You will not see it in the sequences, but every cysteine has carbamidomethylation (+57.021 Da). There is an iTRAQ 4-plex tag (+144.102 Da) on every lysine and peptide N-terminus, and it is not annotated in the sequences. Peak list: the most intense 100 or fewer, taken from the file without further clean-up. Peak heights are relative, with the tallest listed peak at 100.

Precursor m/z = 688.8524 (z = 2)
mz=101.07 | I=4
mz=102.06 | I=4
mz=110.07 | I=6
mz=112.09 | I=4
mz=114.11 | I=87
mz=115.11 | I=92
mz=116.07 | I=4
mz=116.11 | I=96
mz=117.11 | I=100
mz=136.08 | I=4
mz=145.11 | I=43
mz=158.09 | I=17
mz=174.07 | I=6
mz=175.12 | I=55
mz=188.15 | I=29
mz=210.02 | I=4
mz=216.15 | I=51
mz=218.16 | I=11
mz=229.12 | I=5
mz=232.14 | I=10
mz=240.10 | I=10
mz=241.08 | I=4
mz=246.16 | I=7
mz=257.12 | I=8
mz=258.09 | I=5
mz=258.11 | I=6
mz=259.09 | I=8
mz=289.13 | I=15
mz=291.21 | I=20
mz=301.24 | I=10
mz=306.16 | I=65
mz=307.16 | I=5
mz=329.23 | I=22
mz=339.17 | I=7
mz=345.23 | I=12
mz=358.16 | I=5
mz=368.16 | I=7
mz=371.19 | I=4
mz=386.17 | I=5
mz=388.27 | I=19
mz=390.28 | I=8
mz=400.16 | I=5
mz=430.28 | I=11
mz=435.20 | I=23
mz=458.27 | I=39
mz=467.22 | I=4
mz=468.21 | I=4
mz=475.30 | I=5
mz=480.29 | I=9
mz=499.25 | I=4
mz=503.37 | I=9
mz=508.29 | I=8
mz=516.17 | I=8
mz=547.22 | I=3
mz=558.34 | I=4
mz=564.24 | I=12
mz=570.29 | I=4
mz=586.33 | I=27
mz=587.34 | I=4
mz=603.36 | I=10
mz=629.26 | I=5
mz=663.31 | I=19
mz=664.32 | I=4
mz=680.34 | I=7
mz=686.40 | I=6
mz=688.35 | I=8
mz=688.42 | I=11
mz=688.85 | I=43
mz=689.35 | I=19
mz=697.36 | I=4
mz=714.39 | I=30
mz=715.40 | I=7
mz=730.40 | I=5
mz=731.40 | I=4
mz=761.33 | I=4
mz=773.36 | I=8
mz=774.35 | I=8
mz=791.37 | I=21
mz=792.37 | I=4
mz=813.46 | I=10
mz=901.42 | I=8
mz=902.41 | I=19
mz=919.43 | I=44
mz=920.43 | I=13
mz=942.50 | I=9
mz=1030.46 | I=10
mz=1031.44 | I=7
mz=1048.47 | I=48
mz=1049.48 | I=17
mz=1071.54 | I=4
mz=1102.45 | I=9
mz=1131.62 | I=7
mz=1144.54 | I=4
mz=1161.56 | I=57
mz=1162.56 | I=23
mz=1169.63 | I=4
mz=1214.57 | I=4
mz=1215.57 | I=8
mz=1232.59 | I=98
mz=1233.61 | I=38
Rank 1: ALEQQVEEMR - confident, 99%
Intensity explained: 77%
Cleavages seen: 9 of 9
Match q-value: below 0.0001
Source protein: Myosin-10 (Myh10, Q61879)
Species: Mus musculus
Neutral mass: 1375.690 Da
Assigned peaks:
imm. Q 101.07
imm. E 102.06
imm. R-NH3 112.09
reporter 114.11
reporter 115.11
reporter 116.11
reporter 117.11
whole tag 145.11
y1-NH3+ 158.09
y1+ 175.12
a1+ 188.15
b1+ 216.15
int. VE 229.12
int. EQ-H2O 240.10
int. EE-H2O 241.08
int. QQ 257.12
int. EQ 258.11
int. EE 259.09
y2-NH3+ 289.13
a2+ 301.24
y2+ 306.16
y2+ isotope 307.16
b2+ 329.23
int. VEE 358.16
int. EQQ-H2O 368.16
int. LEQ 371.19
int. EQQ 386.17
a3+ 430.28
y3+ 435.20
b3+ 458.27
int. LEQQ 499.25
y4-NH3+ 547.22
a4+ 558.34
y4+ 564.24
b4+ 586.33
b4+ isotope 587.34
y5+ 663.31
y5+ isotope 664.32
precursor-NH3++ 680.34
a5+ 686.40
precursor++ 688.85
precursor++ isotope 689.35
b5-NH3+ 697.36
b5+ 714.39
b5+ isotope 715.40
y6-H2O+ 773.36
y6-NH3+ 774.35
y6+ 791.37
y6+ isotope 792.37
b6+ 813.46
y7-H2O+ 901.42
y7-NH3+ 902.41
y7+ 919.43
y7+ isotope 920.43
b7+ 942.50
y8-H2O+ 1030.46
y8-NH3+ 1031.44
y8+ 1048.47
y8+ isotope 1049.48
b8+ 1071.54
y9-NH3+ 1144.54
y9+ 1161.56
y9+ isotope 1162.56

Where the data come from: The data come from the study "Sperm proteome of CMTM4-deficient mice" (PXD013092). The sample was prepared from Mus musculus. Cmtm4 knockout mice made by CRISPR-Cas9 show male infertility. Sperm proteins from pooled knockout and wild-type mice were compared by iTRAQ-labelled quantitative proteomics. The sample: material: sperm; itraq mix: Cmtm4 knockout and wild type. enzyme=trypsin. Acquired on Q Exactive.